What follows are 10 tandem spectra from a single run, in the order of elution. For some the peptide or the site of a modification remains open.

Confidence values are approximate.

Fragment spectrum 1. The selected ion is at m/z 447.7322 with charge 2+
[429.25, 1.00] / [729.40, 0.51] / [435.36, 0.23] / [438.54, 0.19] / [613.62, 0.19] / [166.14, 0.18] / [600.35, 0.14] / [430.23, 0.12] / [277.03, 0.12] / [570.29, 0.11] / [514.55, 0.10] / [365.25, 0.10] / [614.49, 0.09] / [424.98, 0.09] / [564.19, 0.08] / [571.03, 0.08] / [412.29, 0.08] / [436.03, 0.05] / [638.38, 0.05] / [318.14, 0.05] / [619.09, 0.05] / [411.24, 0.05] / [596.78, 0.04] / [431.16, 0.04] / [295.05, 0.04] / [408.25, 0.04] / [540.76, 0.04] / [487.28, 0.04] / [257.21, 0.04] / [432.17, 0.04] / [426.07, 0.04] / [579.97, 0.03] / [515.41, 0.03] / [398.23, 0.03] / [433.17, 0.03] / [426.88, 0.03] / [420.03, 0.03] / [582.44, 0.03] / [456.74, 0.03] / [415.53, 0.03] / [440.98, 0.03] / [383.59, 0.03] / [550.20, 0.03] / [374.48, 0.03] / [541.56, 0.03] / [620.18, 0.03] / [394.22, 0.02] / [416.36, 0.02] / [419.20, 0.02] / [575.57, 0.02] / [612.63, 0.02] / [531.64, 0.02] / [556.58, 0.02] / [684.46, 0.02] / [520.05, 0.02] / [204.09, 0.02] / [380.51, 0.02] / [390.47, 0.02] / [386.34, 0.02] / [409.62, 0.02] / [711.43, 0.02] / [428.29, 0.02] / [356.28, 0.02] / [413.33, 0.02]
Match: (+57.02)-AKETLEF 55%; else AK(+57.02)ETLEF 15%
The fragments leave the site open.
Fragment annotation, taking the likeliest candidate: 166.14 y1, 295.05 y2, 408.25 y3, 638.38 y5, 257.21 b2, 487.28 b4, 600.35 b5, 729.40 b6, 365.25 b6++, 582.44 b5-H2O, 711.43 b6-H2O, 438.54 p-H2O++

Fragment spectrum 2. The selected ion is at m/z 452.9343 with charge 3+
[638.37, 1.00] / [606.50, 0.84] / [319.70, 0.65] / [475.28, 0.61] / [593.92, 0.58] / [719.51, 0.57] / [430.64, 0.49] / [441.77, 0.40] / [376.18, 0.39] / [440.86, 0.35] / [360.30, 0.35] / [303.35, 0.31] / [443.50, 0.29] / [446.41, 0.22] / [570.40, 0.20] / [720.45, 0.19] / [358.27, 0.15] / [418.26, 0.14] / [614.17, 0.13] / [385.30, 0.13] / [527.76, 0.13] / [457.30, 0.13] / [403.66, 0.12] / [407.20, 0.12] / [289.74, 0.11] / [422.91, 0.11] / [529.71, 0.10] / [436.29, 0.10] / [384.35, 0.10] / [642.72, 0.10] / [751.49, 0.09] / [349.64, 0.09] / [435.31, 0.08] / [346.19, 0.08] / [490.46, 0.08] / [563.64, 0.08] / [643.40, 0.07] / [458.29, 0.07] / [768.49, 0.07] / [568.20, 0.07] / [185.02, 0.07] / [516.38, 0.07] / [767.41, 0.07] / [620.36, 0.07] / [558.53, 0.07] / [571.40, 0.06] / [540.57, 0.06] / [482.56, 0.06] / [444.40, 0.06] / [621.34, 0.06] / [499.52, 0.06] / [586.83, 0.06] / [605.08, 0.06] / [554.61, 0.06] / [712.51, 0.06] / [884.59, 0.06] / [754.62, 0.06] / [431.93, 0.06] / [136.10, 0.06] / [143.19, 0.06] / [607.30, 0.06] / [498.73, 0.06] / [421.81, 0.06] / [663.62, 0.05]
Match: AVKPPIIYGDVK(+57.02) 60%; else AVKPPIIYGD(+57.02)VK 10%
The fragments leave the site open.
Fragment annotation, taking the likeliest candidate: 303.35 y2, 418.26 y3, 475.28 y4, 638.37 y5, 319.70 y5++, 751.49 y6, 376.18 y6++, 529.71 y9++, 593.92 y10++, 643.40 y11++, 606.50 b6, 719.51 b7, 360.30 b7++, 441.77 b8++, 527.76 b10++, 457.30 y4-H2O, 620.36 y5-H2O, 143.19 a2, 136.10 imm(Y), 607.30 b6 isotope, 720.45 b7 isotope

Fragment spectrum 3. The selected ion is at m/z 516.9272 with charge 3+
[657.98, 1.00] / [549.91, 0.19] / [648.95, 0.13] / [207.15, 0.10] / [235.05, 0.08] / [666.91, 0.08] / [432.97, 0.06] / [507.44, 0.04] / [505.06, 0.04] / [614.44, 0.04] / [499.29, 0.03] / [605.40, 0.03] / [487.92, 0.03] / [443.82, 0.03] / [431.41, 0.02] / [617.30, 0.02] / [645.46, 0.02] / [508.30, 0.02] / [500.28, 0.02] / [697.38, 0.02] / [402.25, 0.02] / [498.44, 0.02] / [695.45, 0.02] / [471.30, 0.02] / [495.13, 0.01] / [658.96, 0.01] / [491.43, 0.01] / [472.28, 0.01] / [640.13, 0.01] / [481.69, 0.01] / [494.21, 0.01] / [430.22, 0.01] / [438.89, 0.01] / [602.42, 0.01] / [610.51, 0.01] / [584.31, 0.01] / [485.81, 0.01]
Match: SFSEPDASK(+57.02)LPWK 35%
Fragment annotation: 443.82 y7++, 549.91 y9++, 614.44 y10++, 657.98 y11++, 235.05 b2, 605.40 y10-H2O++, 648.95 y11-H2O++, 207.15 a2

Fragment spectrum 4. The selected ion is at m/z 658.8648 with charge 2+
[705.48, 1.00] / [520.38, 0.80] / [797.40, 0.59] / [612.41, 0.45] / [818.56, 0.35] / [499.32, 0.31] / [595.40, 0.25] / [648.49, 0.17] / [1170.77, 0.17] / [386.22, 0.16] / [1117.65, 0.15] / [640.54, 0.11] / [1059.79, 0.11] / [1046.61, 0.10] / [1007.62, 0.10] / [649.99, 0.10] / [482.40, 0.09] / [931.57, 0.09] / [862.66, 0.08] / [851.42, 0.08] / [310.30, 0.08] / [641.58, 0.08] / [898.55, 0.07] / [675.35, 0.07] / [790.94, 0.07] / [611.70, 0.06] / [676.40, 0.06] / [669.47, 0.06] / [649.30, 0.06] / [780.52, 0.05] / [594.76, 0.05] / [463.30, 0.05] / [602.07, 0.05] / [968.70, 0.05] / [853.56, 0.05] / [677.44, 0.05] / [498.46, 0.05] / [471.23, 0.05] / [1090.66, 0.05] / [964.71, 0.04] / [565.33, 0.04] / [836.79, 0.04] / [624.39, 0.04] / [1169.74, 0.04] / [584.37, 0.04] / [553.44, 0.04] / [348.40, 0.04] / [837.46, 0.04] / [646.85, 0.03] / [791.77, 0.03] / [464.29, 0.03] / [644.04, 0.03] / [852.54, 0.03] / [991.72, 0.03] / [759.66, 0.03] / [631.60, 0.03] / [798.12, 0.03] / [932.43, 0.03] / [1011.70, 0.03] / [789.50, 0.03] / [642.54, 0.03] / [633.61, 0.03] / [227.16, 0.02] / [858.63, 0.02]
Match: (+57.02)-AAADLLGQPLYK 75%
Fragment annotation: 310.30 y2, 520.38 y4, 648.49 y5, 705.48 y6, 818.56 y7, 931.57 y8, 1046.61 y9, 1117.65 y10, 386.22 b4, 499.32 b5, 612.41 b6, 669.47 b7, 797.40 b8, 1007.62 b10, 1170.77 b11, 780.52 b8-NH3, 471.23 a5, 584.37 a6, 649.99 p-H2O++, 649.30 y5 isotope, 932.43 y8 isotope

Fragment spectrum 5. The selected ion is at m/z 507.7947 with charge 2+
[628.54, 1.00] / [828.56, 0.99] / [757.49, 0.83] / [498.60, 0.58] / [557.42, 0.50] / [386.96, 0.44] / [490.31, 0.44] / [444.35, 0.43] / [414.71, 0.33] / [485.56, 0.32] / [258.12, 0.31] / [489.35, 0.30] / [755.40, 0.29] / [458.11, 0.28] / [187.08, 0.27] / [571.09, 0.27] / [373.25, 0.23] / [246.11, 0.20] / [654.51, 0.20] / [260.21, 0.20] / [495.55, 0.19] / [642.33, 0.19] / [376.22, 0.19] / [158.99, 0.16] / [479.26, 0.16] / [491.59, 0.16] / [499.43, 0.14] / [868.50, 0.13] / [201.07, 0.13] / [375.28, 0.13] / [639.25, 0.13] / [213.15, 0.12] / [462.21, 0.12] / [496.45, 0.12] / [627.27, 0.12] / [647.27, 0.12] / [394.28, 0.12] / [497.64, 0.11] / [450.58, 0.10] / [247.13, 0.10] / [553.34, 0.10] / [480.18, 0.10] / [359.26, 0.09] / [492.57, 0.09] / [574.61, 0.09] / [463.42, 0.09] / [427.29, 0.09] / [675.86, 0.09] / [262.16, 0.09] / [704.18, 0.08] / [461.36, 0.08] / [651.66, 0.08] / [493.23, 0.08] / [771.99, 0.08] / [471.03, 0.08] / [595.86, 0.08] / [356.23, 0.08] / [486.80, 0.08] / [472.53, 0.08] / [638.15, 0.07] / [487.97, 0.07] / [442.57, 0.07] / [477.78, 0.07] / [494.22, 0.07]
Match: N(+0.98)AAEAIAILK 98%
Species: Staphylococcus aureus
Fragment annotation: 260.21 y2, 373.25 y3, 444.35 y4, 557.42 y5, 628.54 y6, 757.49 y7, 828.56 y8, 414.71 y8++, 187.08 b2, 258.12 b3, 458.11 b5, 642.33 b7, 755.40 b8, 868.50 b9, 356.23 y3-NH3, 427.29 y4-NH3, 553.34 b6-H2O, 158.99 a2, 359.26 a4, 498.60 p-H2O++

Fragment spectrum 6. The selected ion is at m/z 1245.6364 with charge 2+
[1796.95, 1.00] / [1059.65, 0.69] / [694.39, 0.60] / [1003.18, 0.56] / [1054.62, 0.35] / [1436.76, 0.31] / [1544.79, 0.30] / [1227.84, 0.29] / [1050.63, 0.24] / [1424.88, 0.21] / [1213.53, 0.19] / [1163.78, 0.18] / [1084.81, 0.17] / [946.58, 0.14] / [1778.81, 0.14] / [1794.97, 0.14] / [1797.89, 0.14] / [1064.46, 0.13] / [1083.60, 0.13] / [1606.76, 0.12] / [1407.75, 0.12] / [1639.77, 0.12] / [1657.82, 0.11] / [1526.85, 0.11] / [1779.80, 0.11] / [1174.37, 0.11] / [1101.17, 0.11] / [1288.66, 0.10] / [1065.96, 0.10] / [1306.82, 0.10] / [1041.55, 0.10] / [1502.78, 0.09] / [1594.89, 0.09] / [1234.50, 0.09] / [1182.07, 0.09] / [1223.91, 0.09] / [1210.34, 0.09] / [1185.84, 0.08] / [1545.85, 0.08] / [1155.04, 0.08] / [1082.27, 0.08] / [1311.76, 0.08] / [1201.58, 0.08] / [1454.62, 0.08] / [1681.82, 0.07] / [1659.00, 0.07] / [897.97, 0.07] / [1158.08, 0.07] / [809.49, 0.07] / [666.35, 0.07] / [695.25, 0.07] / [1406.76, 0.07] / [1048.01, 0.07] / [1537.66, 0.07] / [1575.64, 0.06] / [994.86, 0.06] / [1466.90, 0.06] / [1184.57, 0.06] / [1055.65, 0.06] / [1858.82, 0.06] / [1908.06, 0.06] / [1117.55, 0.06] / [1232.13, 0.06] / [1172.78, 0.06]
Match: SAVDLPIHLHTHDTSGN(+0.98)GLLTYK 98%
Species: Staphylococcus aureus
Fragment annotation: 694.39 y6, 809.49 y7, 1054.62 y10, 1306.82 y12, 1407.75 y13, 1544.79 y14, 1657.82 y15, 1794.97 y16, 897.97 y16++, 1908.06 y17, 1003.18 y18++, 1059.65 y19++, 946.58 b9, 1083.60 b10, 1184.57 b11, 1436.76 b13, 1681.82 b16, 1796.95 b17, 1172.78 b22++, 1288.66 y12-H2O, 1526.85 y14-H2O, 1639.77 y15-H2O, 1050.63 y19-H2O++, 1606.76 b15-H2O, 1778.81 b17-H2O, 695.25 y6 isotope, 1545.85 y14 isotope, 1659.00 y15 isotope, 1779.80 b17-H2O isotope, 1797.89 b17 isotope

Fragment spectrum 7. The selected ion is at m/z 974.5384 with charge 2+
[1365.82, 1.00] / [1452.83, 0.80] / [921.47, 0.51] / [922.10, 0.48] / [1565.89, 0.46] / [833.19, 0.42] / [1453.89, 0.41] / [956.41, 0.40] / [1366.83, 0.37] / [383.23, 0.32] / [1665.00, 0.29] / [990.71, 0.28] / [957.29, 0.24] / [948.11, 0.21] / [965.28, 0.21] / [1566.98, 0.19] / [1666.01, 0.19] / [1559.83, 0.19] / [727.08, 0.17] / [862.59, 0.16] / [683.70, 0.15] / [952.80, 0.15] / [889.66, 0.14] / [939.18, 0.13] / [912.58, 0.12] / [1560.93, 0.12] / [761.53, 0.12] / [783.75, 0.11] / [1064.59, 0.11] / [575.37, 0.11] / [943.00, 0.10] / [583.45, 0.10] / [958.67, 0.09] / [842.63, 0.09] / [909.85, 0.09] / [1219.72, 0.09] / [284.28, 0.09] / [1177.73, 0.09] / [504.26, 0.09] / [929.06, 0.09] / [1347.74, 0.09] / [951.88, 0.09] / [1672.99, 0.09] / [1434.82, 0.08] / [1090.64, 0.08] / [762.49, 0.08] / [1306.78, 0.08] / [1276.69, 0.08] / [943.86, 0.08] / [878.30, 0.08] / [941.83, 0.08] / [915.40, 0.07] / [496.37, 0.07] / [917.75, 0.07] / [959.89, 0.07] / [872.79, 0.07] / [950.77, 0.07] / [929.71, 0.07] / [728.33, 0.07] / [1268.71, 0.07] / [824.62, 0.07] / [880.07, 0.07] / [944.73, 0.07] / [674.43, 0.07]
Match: (+57.02)-LLVISPYDKTSVADIEK 70%
Fragment annotation: 504.26 y4, 575.37 y5, 674.43 y6, 761.53 y7, 862.59 y8, 990.71 y9, 1268.71 y11, 1365.82 y12, 683.70 y12++, 1452.83 y13, 727.08 y13++, 1565.89 y14, 783.75 y14++, 1665.00 y15, 833.19 y15++, 889.66 y16++, 284.28 b2, 383.23 b3, 496.37 b4, 583.45 b5, 958.67 b8, 1559.83 b14, 1672.99 b15, 1347.74 y12-H2O, 1434.82 y13-H2O, 1366.83 y12 isotope, 1453.89 y13 isotope, 1560.93 b14 isotope, 1566.98 y14 isotope, 1666.01 y15 isotope

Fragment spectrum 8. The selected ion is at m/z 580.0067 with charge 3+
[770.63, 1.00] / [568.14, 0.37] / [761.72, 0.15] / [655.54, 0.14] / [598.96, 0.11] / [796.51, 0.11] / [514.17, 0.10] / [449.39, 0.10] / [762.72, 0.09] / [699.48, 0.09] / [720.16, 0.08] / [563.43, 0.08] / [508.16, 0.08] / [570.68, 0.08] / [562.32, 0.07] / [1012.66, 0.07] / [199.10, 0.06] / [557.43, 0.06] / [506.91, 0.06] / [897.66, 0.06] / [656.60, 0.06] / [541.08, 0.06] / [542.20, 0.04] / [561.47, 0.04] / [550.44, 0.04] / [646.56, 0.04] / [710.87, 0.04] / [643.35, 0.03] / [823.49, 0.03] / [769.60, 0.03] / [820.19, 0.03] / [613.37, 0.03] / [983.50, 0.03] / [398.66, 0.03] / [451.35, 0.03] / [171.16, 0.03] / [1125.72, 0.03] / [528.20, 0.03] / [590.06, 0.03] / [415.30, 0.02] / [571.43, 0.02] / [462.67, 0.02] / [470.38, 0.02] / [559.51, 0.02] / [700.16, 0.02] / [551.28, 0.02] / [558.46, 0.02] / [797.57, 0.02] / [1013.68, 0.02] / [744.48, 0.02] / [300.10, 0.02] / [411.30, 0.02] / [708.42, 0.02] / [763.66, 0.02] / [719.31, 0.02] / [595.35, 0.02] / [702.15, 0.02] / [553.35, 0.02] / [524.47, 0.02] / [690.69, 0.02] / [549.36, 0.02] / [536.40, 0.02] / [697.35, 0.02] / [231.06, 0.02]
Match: VVTELALDTGT(-18.01)VSPLLK 45%; else VVTELALDT(-18.01)GTVSPLLK 35%; else VVTELALD(-18.01)TGTVSPLLK 5%
The fragments leave the site open.
Species: Staphylococcus aureus
Fragment annotation, taking the likeliest candidate: 470.38 y4, 557.43 y5, 897.66 y9, 449.39 y9++, 1012.66 y10, 506.91 y10++, 1125.72 y11, 563.43 y11++, 598.96 y12++, 655.54 y13++, 720.16 y14++, 770.63 y15++, 820.19 y16++, 199.10 b2, 613.37 b6, 761.72 y15-H2O++, 411.30 b4-H2O, 595.35 b6-H2O, 708.42 b7-H2O, 823.49 b8-H2O, 171.16 a2, 796.51 y8 or b16++, 558.46 y5 isotope, 1013.68 y10 isotope

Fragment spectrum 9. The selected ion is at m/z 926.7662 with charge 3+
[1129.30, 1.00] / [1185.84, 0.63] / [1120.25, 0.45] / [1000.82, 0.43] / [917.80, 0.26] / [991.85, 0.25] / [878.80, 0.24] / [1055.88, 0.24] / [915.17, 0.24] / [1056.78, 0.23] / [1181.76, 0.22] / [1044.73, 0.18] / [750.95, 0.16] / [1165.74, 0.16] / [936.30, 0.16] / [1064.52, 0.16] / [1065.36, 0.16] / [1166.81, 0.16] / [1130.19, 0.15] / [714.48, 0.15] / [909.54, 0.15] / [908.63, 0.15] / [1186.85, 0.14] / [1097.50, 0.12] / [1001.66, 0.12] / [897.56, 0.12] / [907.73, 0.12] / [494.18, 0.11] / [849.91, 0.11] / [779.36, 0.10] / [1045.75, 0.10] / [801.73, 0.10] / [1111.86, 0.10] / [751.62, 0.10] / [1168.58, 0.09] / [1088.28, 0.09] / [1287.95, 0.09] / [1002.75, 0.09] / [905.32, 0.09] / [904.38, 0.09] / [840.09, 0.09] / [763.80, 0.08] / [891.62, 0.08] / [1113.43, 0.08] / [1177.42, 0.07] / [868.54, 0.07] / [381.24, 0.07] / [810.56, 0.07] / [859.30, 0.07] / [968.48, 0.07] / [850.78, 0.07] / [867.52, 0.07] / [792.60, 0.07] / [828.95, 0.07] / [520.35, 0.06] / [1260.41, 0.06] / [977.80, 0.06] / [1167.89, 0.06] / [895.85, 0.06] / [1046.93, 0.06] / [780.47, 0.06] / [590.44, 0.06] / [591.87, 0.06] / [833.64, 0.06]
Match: GFGFIEQEN(+0.98)GGDVFVHFSGIASDGYK 90%
Species: Staphylococcus aureus
Fragment annotation: 810.56 y8, 897.56 y9, 1044.73 y10, 1181.76 y11, 714.48 y13++, 878.80 y17++, 936.30 y18++, 1000.82 y19++, 1064.52 y20++, 1129.30 y21++, 1185.84 y22++, 840.09 y23+++, 1287.95 y24++, 779.36 b7, 908.63 b8, 792.60 y8-H2O, 1120.25 y21-H2O++, 891.62 b8-NH3, 780.47 b7 isotope, 1045.75 y10 isotope

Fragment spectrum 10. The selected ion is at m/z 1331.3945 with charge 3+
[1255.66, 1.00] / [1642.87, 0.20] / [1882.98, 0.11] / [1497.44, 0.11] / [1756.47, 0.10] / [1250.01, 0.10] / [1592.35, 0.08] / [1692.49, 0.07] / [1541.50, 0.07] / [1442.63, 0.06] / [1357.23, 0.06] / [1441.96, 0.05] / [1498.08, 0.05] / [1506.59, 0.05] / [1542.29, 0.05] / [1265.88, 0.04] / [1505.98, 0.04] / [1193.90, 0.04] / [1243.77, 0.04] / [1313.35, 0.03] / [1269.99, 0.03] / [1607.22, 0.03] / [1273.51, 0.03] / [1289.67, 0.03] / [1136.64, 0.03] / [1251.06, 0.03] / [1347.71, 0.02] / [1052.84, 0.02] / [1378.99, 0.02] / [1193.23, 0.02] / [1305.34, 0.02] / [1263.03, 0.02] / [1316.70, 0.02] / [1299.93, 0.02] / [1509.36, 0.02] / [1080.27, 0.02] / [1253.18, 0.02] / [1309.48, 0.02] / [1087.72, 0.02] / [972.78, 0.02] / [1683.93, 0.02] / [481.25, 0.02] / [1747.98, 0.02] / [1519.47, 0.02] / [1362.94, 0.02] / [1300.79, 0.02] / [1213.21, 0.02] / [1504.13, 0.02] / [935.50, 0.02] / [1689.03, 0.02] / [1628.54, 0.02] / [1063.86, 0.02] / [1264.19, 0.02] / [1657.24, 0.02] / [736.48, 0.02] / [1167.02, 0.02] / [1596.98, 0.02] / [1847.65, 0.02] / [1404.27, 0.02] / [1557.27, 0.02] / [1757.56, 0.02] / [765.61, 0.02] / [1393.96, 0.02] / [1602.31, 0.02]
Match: NIPGVQVTTAQGLNVLDITN(+0.98)ADSLVITEAAAKKVEEVLG 45%; else NIPGVQVTTAQGLN(+0.98)VLDITNADSLVITEAAAKKVEEVLG 20%; else NIPGVQVTTAQ(+0.98)GLNVLDITNADSLVITEAAAKKVEEVLG 5%
The fragments leave the site open.
Fragment annotation, taking the likeliest candidate: 1243.77 y12, 1080.27 y21++, 1136.64 y22++, 1357.23 y26++, 1442.63 y28++, 1506.59 y29++, 1592.35 y31++, 1642.87 y32++, 1692.49 y33++, 1756.47 y34++, 1882.98 y37++, 1255.66 y37+++, 1497.44 y29-H2O++

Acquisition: Sample: Staphylococcus aureus subsp. aureus str. Newman. Conditions of this sample: strain: Newman; material: cells; medium: chemically defined medium without methionine; treatment: methionine addition after methionine deprivation; dose: 10 mM methionine; time: 60 min after methionine addition; method: Orbitrap Elite, label-free. Digestion: trypsin. The technique used to fragment the peptides was CID. The fragment scans are low resolution (about ±0.5 m/z).